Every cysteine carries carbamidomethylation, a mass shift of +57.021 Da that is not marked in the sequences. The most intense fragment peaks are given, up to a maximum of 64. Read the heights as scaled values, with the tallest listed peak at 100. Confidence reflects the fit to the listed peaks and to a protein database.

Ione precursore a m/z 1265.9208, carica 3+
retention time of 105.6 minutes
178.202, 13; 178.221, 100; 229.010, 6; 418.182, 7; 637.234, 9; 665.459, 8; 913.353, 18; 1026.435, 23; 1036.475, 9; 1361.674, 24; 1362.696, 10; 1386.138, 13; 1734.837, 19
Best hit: [-17.0265]-QVHCEEFIPEFEK[+114.0429]QYPEFPWTDVQAEIFR
Assignment confidence: possible
Other candidates: none
Measured neutral mass: 3794.741 Da
Ion assignments: y11 at 1361.674; y14 at 1734.837; b5 at 637.234; b7 at 913.353; b8 at 1026.435

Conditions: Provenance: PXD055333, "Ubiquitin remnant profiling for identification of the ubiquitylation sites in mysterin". Sample species: Homo sapiens. Recorded for this sample: strain: HEK293T; material: cells; genotype: mysterin RING finger mutant (H4014N) overexpression; extract: K-ε-GG ubiquitin remnant peptide enrichment. Proteolysis was carried out with trypsin. Instrument = Orbitrap Fusion Lumos; fragmentation = HCD.